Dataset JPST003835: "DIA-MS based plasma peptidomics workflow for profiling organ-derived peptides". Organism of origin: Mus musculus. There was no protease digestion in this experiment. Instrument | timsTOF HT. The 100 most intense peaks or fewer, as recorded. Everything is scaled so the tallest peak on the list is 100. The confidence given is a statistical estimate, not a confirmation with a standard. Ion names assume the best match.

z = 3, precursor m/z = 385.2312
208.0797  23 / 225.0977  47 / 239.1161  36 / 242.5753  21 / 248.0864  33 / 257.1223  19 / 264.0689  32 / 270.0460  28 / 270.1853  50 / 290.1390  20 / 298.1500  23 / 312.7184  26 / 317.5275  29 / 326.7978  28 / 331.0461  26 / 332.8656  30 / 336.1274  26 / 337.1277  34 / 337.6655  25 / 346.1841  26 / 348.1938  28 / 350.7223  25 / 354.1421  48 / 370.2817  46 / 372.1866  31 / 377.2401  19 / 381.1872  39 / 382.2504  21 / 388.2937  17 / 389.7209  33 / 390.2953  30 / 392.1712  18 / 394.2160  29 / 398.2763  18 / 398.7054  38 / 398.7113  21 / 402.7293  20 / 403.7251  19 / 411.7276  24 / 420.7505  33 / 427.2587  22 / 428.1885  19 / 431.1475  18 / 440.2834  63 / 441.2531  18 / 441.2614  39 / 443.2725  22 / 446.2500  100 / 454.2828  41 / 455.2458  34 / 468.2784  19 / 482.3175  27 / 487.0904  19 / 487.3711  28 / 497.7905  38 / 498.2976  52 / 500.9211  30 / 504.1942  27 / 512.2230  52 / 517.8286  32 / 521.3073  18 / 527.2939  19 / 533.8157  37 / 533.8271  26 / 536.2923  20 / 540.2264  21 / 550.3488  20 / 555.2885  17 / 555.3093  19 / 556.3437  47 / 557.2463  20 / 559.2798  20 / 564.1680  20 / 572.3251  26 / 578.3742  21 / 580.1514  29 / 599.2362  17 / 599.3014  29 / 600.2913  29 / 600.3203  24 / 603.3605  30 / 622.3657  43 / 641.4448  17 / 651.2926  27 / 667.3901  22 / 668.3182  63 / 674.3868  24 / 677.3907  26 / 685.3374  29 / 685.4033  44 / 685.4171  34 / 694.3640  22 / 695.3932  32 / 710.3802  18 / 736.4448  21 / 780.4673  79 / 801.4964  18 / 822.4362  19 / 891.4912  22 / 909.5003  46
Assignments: 533.83: y8^2, 225.10: b2, 354.14: b3, 540.23: b4, 668.32: b5, 398.71: b6^2, 909.50: b7, 336.13: b3-H2O, 651.29: b5-NH3, 891.49: b7-H2O, 446.25: b7-H2O^2
Possible identities:
#1 SHEWKKLIL, probability 99%
PTMs: none
Elemental formula: C55H88N14O13
Calculated monoisotopic mass: 1152.6655 Da
Intensity explained: 15%
Backbone bonds with an ion: 7 of 8
Observed mass: 1152.672 Da